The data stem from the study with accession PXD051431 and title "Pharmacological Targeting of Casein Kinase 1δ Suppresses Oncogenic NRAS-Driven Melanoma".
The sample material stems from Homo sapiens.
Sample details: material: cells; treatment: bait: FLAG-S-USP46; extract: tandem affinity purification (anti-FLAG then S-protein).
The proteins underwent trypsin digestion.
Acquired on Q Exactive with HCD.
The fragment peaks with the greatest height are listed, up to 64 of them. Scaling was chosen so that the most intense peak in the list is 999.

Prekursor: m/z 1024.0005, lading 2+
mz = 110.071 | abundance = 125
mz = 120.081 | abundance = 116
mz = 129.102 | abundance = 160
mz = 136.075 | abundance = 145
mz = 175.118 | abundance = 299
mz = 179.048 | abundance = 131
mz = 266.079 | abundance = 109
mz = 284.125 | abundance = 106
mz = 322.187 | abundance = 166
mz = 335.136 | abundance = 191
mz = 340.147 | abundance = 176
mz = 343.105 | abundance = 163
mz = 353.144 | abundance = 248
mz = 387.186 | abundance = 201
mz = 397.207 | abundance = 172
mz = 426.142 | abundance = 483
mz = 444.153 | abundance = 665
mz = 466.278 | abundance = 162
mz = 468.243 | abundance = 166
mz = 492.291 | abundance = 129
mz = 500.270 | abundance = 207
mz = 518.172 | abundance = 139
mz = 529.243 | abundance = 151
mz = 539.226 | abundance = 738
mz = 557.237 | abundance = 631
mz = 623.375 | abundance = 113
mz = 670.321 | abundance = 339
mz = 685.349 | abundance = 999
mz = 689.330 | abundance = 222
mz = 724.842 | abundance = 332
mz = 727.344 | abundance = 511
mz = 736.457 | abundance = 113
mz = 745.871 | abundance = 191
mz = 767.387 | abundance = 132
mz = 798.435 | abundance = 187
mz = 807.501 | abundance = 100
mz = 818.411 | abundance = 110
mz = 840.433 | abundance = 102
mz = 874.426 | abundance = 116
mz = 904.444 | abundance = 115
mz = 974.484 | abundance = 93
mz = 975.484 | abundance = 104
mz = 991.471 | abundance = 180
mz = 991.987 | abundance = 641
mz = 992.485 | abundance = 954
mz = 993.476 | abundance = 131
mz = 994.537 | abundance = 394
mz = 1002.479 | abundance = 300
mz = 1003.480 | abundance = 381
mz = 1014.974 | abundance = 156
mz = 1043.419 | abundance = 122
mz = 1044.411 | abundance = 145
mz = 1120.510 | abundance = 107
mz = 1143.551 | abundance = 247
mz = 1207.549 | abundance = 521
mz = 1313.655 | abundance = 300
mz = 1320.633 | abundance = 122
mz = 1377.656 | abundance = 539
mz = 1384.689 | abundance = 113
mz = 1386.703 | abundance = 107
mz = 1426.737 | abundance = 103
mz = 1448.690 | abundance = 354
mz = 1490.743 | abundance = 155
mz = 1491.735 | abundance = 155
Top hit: (pyro)-QAC(cam)TLLGISESHQM(ox)GIFR
Confidence: good, 90%
Runners-up: none
Precursor mass error: +9.8 ppm; Matched intensity: 60%; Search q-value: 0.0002; Protein: Unconventional myosin-Va (MYO5A, Q9Y4I1); Protein positions: 310-327; Observed mass: 2045.986 Da; Order taken from the database: Q1-C3, Q13-M14, G15-I16
Annotated peaks: 110.071 immonium H | 120.081 immonium F | 175.118 y1 | 322.187 y2 | 343.105 b3 | 387.186 internal-GISE | 426.142 b4-18 | 444.153 b4 | 492.291 y4 | 529.243 a5 | 539.226 b5-18 | 557.237 b5 | 670.321 b6 | 689.330 y12^2 | 727.344 b7 | 745.871 y13^2 | 767.387 y6 | 840.433 b8 | 904.444 y7 | 991.471 y8 | 991.987 prec-64^2 | 992.485 prec-64^2 13C | 1014.974 prec-18^2 | 1120.510 y9 | 1143.551 y10-64 | 1207.549 y10 | 1313.655 y12-64 | 1320.633 y11 | 1377.656 y12 | 1426.737 y13-64 | 1490.743 y13 | 1491.735 y13 13C